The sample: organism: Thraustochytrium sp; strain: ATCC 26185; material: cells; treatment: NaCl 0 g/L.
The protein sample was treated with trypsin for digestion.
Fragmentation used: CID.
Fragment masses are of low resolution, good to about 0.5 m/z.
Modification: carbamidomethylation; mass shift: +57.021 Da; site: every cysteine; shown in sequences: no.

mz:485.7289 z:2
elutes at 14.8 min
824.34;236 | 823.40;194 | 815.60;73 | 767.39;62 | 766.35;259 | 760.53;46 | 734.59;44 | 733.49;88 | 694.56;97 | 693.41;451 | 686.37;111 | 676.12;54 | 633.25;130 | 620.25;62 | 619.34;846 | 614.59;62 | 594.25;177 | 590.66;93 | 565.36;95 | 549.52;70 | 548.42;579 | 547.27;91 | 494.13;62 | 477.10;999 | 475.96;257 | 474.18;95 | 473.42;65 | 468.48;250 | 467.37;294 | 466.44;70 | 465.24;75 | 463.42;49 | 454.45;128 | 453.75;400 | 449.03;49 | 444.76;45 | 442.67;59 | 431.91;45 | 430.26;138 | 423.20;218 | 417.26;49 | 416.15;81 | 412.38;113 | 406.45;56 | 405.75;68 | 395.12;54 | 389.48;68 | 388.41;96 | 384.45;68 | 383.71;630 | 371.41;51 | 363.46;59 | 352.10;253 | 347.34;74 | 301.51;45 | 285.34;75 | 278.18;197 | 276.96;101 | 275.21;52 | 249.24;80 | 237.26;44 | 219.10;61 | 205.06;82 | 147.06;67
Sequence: FGM(+15.99)AAAQMK (confidence 99%)
Chemical formula: C41H67N11O12S2 | Error: +2.1 ppm | Cleavages seen: 8 of 8 | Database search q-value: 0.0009 | Observed mass: 969.443 Da
Fragment annotation: {"y1": 147.06, "b2": 205.06, "y2": 278.18, "b3": 352.10, "y7++": 383.71, "y8++": 412.38, "b4": 423.20, "b5": 494.13, "b6-H2O": 547.27, "y5": 548.42, "y5 iso1": 549.52, "b6": 565.36, "y6": 619.34, "y6 iso1": 620.25, "b7": 693.41, "b7 iso1": 694.56, "y7": 766.35, "y7 iso1": 767.39, "y8": 823.40, "b8": 824.34}